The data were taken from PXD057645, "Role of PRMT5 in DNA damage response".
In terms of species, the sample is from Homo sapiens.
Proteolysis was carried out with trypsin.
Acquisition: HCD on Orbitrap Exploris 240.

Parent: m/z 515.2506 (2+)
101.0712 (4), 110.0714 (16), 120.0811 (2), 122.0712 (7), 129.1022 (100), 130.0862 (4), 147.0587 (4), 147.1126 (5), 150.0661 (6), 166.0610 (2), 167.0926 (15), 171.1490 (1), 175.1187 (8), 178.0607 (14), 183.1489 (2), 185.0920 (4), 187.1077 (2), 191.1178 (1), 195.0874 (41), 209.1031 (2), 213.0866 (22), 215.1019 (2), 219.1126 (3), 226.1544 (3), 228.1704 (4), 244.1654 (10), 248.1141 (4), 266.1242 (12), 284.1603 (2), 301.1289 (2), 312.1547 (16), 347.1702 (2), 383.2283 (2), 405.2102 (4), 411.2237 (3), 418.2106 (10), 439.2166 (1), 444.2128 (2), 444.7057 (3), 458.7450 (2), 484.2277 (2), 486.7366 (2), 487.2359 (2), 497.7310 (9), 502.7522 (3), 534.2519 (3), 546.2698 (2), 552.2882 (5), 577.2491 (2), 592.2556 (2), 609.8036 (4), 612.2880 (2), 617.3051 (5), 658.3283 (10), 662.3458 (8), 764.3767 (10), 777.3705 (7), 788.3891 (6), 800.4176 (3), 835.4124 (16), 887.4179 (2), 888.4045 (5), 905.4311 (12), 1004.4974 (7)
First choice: GHAFAQC[Propionamide]PK [fair, 75%]
Precursor neutral mass: 1028.487 Da
Fragment matches:
101.0712 4 Q immonium
110.0714 16 H immonium
120.0811 2 F immonium
122.0712 7 ?
129.1022 100 y1-H2O
130.0862 4 y1-NH3
147.0587 4 ?
147.1126 5 y1
150.0661 6 ?
166.0610 2 ?
167.0926 15 a2
171.1490 1 ?
175.1187 8 ?
178.0607 14 ?
183.1489 2 ?
185.0920 4 ?
187.1077 2 ?
191.1178 1 ?
195.0874 41 b2
209.1031 2 ?
213.0866 22 ?
215.1019 2 ?
219.1126 3 ?
226.1544 3 y2-H2O
228.1704 4 ?
244.1654 10 y2
248.1141 4 b3-H2O
266.1242 12 b3
284.1603 2 ?
301.1289 2 ?
312.1547 16 ?
347.1702 2 internal FAQ
383.2283 2 ?
405.2102 4 ?
411.2237 3 ?
418.2106 10 y3
439.2166 1 ?
444.2128 2 ?
444.7057 3 ?
458.7450 2 ?
484.2277 2 b5
486.7366 2 y8++
487.2359 2 y8++ 13C
497.7310 9 ?
502.7522 3 ?
534.2519 3 ?
546.2698 2 y4
552.2882 5 ?
577.2491 2 ?
592.2556 2 ?
609.8036 4 ?
612.2880 2 b6
617.3051 5 y5
658.3283 10 ?
662.3458 8 ?
764.3767 10 y6
777.3705 7 ?
788.3891 6 ?
800.4176 3 ?
835.4124 16 y7
887.4179 2 ?
888.4045 5 ?
905.4311 12 ?
1004.4974 7 ?